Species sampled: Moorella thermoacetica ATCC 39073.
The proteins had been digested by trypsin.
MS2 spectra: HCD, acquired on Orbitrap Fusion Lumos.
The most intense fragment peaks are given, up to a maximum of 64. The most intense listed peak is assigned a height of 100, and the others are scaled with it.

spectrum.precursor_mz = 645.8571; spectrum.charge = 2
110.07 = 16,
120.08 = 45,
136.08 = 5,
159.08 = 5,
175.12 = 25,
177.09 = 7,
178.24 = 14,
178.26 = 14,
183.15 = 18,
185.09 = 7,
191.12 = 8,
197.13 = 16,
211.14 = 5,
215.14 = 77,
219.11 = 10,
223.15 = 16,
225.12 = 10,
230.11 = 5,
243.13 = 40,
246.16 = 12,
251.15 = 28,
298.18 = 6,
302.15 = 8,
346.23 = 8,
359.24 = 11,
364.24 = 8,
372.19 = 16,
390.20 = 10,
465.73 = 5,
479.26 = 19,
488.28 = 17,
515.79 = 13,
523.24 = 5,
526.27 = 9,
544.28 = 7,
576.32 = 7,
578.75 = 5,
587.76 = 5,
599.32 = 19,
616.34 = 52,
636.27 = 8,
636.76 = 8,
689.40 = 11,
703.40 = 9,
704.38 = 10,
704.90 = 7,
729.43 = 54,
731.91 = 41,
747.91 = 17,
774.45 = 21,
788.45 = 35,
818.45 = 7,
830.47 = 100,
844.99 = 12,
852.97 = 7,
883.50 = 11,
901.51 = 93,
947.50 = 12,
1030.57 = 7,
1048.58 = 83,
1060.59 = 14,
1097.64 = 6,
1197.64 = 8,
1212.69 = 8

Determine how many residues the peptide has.
11 residues long.

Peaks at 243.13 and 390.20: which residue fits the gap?
Between the peaks lies a gap of 147.07, matching phenylalanine (F), for which the residue mass is 147.07.

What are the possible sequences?
ELFATLQELAR
Probability correct: 0.99

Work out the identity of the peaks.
{"y1": 175.12, "y2": 246.16, "y3": 359.24, "y4": 488.28, "y5": 616.34, "y6": 729.43, "y7": 830.47, "y8": 901.51, "y9": 1048.58, "b2": 243.13, "b3": 390.20, "y8-H2O": 883.50, "y9-H2O": 1030.57, "y9-H2O++": 515.79, "b2-H2O": 225.12, "b3-H2O": 372.19, "b5-H2O": 544.28, "a2": 215.14, "FA-CO internal": 191.12, "FA internal": 219.11, "Imm-F": 120.08}
Probably mixed in: HLIDPLPLLHQQGLLAAS (3+, m/z 646.04): y2 177.09, b2 251.15, b3 364.24, b4 479.26, b5 576.32, b6 689.40